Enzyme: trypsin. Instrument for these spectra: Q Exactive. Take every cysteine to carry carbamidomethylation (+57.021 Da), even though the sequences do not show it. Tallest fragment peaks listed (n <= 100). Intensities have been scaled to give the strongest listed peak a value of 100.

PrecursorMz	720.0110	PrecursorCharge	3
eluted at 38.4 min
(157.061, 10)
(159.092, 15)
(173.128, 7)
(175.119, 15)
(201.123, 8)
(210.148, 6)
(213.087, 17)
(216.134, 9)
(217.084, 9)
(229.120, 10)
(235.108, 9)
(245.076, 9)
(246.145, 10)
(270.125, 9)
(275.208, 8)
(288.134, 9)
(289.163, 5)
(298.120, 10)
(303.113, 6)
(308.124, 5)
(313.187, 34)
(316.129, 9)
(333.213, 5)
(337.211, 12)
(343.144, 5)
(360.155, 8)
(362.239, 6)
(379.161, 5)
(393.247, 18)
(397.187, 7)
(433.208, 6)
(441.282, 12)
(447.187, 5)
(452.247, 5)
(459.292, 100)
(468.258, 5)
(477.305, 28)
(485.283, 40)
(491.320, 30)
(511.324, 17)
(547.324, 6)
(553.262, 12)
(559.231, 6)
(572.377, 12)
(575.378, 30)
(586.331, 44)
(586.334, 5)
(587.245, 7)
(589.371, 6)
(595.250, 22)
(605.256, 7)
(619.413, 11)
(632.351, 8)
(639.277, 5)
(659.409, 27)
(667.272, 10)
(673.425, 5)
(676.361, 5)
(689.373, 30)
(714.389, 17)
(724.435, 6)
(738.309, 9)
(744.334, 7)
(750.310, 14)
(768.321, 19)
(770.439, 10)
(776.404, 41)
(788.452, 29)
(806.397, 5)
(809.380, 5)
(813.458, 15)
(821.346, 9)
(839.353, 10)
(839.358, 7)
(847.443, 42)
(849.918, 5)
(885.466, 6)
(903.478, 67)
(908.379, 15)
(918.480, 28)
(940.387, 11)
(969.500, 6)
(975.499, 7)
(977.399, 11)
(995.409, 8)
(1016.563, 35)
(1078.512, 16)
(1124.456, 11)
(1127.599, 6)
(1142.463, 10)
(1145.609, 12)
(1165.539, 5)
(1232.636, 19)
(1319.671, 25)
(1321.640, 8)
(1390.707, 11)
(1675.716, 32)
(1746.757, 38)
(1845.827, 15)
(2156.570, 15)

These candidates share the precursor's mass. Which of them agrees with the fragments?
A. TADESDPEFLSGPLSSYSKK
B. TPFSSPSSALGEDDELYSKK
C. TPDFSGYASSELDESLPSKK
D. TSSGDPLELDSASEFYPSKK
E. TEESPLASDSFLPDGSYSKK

C fits best. b and y ions matched in the spectrum: 2 for A, 3 for B, 17 for C, 3 for D and 2 for E.

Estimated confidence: 0.99
Fragment matches: {"275.208": "y(2)", "362.239": "y(3)", "459.292": "y(4)", "572.377": "y(5)", "659.409": "y(6)", "788.452": "y(7)", "903.478": "y(8)", "452.247": "y(8)²⁺", "1016.563": "y(9)", "1145.609": "y(10)", "1232.636": "y(11)", "1319.671": "y(12)", "1390.707": "y(13)", "605.256": "b(6)", "768.321": "b(7)", "839.358": "b(8)", "1142.463": "b(11)", "441.282": "y(4)-H2O", "770.439": "y(7)-H2O", "885.466": "y(8)-H2O", "1127.599": "y(10)-H2O", "587.245": "b(6)-H2O", "750.310": "b(7)-H2O", "821.346": "b(8)-H2O", "908.379": "b(9)-H2O", "995.409": "b(10)-H2O", "1124.456": "b(11)-H2O", "308.124": "int. SGY", "313.187": "int. PSK", "360.155": "int. PDF", "379.161": "int. SGYA", "447.187": "int. PDFS", "667.272": "int. PDFSGY"}